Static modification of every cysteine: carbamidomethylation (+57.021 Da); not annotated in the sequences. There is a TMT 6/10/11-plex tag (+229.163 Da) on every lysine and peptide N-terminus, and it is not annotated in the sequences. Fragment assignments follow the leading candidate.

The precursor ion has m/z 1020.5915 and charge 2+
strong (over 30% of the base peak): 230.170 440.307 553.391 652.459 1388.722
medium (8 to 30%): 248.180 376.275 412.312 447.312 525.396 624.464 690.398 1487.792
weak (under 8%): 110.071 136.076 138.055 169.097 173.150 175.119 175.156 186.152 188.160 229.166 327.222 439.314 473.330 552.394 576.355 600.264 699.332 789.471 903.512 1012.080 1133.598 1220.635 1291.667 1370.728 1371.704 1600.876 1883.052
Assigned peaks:
- 169.097: internal-PA
- 230.170: whole tag
- 327.222: b1
- 376.275: y1
- 412.312: a2
- 440.307: b2
- 447.312: y2
- 525.396: a3
- 553.391: b3
- 576.355: y3
- 600.264: internal-PASTEN
- 624.464: a4
- 652.459: b4
- 690.398: y4
- 789.471: y5
- 903.512: y6
- 1012.080: parent-NH3(2+)
- 1133.598: y8
- 1220.635: y9
- 1291.667: y10
- 1371.704: y11-NH3
- 1388.722: y11
- 1487.792: y12
- 1600.876: y13
Likeliest peptide: PLLVPASTENVNEAK (very high)
Mods: only the fixed ones
Molecular formula: C85[13C]8H156N20[15N]2O28
Calculated monoisotopic mass: 2039.1669 Da
Error: +0.8 ppm
Share of listed intensity explained: 88%
Backbone bonds with an ion: 13 of 14
Protein match: Inter-alpha-trypsin inhibitor heavy chain H4 (ITIH4, Q3T052)

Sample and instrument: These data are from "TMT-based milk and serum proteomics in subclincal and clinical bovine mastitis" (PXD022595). The analysed material came from Bos taurus. Naturally occurring bovine mastitis was studied by quantifying milk and serum proteome changes in healthy cows, cows with subclinical mastitis and cows with clinical mastitis. Samples from individual cows were TMT sixplex labelled together with a pooled internal standard and analysed by shotgun LC-MS/MS; these runs are the serum sets. The protease here was trypsin. Instrument = Q Exactive.